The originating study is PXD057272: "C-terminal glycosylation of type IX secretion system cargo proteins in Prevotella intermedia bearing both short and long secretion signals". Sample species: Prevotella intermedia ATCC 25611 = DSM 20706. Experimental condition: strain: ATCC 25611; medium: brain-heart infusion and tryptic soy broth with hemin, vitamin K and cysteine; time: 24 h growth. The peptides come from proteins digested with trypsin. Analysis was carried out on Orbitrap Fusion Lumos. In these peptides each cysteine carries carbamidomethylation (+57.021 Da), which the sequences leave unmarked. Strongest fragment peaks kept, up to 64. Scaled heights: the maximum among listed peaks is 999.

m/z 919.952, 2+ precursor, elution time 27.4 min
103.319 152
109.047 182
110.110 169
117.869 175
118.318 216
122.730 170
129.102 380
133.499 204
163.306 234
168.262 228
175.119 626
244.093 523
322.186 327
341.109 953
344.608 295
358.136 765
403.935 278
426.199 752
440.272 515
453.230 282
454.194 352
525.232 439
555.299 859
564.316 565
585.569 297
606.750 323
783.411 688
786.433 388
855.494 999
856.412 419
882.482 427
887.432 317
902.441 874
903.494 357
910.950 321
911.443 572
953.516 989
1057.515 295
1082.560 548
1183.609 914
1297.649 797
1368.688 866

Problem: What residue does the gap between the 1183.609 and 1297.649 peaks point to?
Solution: A gap of 114.040 fits asparagine (N), residue mass 114.043.

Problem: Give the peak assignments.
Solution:
ion	m/z
y1-H2O	129.102
b2	244.093
b3-NH3	341.109
b3	358.136
y3	440.272
b4-NH3	454.194
b5-NH3	525.232
y4	555.299
y6	783.411
y7	882.482
precursor-H2O++	910.950
precursor-NH3++	911.443
y8	953.516
y9	1082.560
y10	1183.609
y11	1297.649
y12	1368.688

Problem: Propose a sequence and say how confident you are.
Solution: QDNLANTEAVLDDRHK (99%)

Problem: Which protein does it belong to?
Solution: C4-type zinc ribbon domain-containing protein (CTM62_03245, A0A2D3L5U3), residues 132 to 147; number of other genes with the same peptide: 5.

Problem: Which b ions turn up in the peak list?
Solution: b2 and b3.

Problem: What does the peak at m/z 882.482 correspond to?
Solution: m/z 882.482 is labelled y7, which refers to the last 7 residues (VLDDRHK), charge 1+.